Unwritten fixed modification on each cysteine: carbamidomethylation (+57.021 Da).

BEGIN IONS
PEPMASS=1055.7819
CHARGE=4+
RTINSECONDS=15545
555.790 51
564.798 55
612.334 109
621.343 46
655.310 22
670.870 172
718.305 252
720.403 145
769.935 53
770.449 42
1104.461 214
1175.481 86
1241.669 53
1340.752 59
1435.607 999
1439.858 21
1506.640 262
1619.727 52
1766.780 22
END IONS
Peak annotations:
- y5, 655.310
- y9, 1104.461
- y10 +A, 1175.481
- y12 +PY, 1435.607
- y12²⁺, 718.305
- y13 +A, 1506.640
- y14 +L, 1619.727
- y15 +F, 1766.780
- b11²⁺, 564.798
- b12 +I, 1241.669
- b12²⁺, 621.343
- b13 +V, 1340.752
- b13²⁺, 670.870
- b14²⁺ +V, 720.403
- b15²⁺ +V, 769.935
- b11-H2O²⁺, 555.790
- b12-H2O²⁺, 612.334
Rank 1: KLEETGALANTIVVVASASESAALQFLAPYAGCTMGEFFR
How sure: 90%
Mods: only the fixed ones
Chemical formula: C188H295N47O59S2
Monoisotopic mass: 4219.0970 Da
Precursor mass error: +0.4 ppm
Matched intensity: 98%
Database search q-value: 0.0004

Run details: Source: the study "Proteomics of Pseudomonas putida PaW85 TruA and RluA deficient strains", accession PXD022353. The biological material was derived from Pseudomonas putida KT2440. Proteins were proteolysed with trypsin. MS/MS acquired on LTQ Orbitrap XL.